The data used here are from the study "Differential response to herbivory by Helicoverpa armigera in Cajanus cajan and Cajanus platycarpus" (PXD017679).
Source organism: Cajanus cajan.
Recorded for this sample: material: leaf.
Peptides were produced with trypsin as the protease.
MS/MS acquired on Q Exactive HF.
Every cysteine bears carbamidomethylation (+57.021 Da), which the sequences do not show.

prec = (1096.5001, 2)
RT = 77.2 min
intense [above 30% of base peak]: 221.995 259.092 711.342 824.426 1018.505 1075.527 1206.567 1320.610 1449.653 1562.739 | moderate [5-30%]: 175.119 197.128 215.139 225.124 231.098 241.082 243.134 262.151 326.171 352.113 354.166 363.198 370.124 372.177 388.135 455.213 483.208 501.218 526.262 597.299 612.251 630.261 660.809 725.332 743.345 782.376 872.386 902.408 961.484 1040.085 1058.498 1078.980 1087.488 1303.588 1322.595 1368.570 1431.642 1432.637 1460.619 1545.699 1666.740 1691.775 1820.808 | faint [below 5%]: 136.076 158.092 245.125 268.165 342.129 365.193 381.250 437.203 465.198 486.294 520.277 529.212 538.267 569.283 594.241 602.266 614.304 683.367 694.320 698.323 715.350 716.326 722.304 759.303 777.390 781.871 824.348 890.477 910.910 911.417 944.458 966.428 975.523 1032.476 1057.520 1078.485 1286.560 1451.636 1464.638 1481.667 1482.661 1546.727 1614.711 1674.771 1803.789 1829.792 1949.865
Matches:
  ELEEEIENMGGHLNAYTSR (99%)
Chemical formula: C91H142N26O35S | Bonds covered: 17 of 18 | Neutral mass: 2190.986 Da
Explained peaks: {"imm Y": 136.076, "y1-NH3": 158.092, "y1": 175.119, "a2": 215.139, "b2-H2O": 225.124, "internal EE-CO": 231.098, "internal EE-H2O": 241.082, "b2": 243.134, "y2-NH3": 245.125, "internal EE": 259.092, "y2": 262.151, "b3-H2O": 354.166, "y3": 363.198, "internal HLN": 365.193, "internal EEE-H2O": 370.124, "b3": 372.177, "internal EEE": 388.135, "b4-H2O": 483.208, "b4": 501.218, "y4": 526.262, "y10^2": 538.267, "y5": 597.299, "a5": 602.266, "b5-H2O": 612.251, "b5": 630.261, "y12^2": 660.809, "y6-NH3": 694.320, "y6": 711.342, "a6": 715.350, "y13-H2O^2": 716.326, "y13^2": 725.332, "b6": 743.345, "y14^2": 781.871, "y7": 824.426, "b7": 872.386, "y16-NH3^2": 902.408, "y16^2": 910.910, "y16^2 13C": 911.417, "y8-NH3": 944.458, "y8": 961.484, "y17-H2O^2": 966.428, "y9": 1018.505, "y10-H2O": 1057.520, "y10-NH3": 1058.498, "y10": 1075.527, "parent-H2O^2": 1087.488, "y11": 1206.567, "y12-NH3": 1303.588, "y12": 1320.610, "b12": 1368.570, "y13-H2O": 1431.642, "y13-NH3": 1432.637, "y13": 1449.653, "b13-NH3": 1464.638, "b13": 1481.667, "b13 13C": 1482.661, "y14-NH3": 1545.699, "y14": 1562.739, "b15": 1666.740, "y15": 1691.775, "y16-NH3": 1803.789, "y16": 1820.808, "b16": 1829.792, "y17": 1949.865}